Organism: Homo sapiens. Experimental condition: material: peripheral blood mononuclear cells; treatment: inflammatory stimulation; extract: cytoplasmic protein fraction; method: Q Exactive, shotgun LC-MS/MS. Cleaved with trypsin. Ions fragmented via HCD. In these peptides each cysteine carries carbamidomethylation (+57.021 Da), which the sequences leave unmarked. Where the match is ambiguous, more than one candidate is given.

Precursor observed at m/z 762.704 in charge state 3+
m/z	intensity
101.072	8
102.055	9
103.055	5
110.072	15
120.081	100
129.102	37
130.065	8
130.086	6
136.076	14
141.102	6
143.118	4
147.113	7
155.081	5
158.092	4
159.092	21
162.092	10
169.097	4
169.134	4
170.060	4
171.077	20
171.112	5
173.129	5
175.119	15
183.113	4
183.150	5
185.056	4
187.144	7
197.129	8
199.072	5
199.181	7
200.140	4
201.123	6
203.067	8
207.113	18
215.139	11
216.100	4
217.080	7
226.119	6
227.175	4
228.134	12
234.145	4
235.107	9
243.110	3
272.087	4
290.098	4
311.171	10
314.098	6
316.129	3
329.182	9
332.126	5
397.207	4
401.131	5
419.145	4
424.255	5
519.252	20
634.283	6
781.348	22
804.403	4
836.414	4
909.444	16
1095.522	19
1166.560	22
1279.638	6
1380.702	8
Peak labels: 120.081 = imm(F) | 1166.560 = y9 | 781.348 = y6 | 159.092 = imm(W) | 519.252 = y4 | 1095.522 = y8 | 207.113 = a2 | 909.444 = y7 | 175.119 = y1 | 228.134 = IGG internal | 215.139 = IT internal | 102.055 = imm(E) | 235.107 = b2 | 329.182 = GGIT internal | 1380.702 = y11 | 203.067 = SD internal | 101.072 = imm(Q) | 197.129 = IT-H2O internal | 187.144 = IT-CO internal | 217.080 = SE internal | 634.283 = y5 | 1279.638 = y10 | 171.112 = IG internal | 332.126 = b3-H2O | 199.072 = SE-H2O internal | 272.087 = SDS-H2O internal | 419.145 = SDSE internal | 185.056 = SD-H2O internal | 143.118 = IG-CO internal | 158.092 = y1-NH3 | 216.100 = SQ internal | 290.098 = SDS internal
Peptide matches:
1) FSDSEIGGITIAWKFDSQER 0.99
Modified residues: none
Molecular formula: C102H152N26O34
Protein match: Signal transducer and activator of transcription 5B (STAT5B, P51692)
Protein's organism: Homo sapiens
Measured neutral mass: 2285.090 Da
Order not shown by the fragments: F1-S2, D3-I9, S17-E19